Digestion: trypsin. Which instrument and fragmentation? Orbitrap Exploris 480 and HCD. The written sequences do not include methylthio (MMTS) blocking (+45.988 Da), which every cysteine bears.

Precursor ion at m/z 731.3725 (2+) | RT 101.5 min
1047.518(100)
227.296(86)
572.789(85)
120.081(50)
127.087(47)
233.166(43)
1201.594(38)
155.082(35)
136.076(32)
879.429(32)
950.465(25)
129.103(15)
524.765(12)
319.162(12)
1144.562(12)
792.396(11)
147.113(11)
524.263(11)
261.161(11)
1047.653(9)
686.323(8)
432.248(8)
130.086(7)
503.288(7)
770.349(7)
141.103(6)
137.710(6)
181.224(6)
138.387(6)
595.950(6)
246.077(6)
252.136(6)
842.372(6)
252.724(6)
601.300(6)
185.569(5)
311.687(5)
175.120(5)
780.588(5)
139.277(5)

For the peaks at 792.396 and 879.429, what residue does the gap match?
With a residue mass of 87.032, serine (S) matches the gap of 87.033.

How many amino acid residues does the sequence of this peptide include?
Length: 15 residues.

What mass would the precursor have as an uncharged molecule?
1460.730 Da. Working: subtract the proton mass 1.00728 from the m/z, then multiply by 2.

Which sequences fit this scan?
FLGPPASSMAALGDK (confidence 99%)

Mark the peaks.
y1 = 147.11; y3 = 319.16; y4 = 432.25; y5 = 503.29; y8 = 792.40; y9 = 879.43; y10 = 950.47; y11 = 1047.52; y11^2+ = 524.26; y12 = 1144.56; y12^2+ = 572.79; y13 = 1201.59; y13^2+ = 601.30; b2 = 261.16; y1-18 = 129.10; y1-17 = 130.09; a2 = 233.17; int GP-28 = 127.09; int GP = 155.08; int GPP = 252.14; Imm-F = 120.08; y11^2+ isotope = 524.77

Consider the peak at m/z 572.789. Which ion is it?
The annotation at m/z 572.789 is y12^2+, which stands for the last 12 residues (PPASSMAALGDK), charge 2+.

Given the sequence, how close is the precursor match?
The theoretical value, m/z 731.3740, yields a relative error of -2.0 ppm.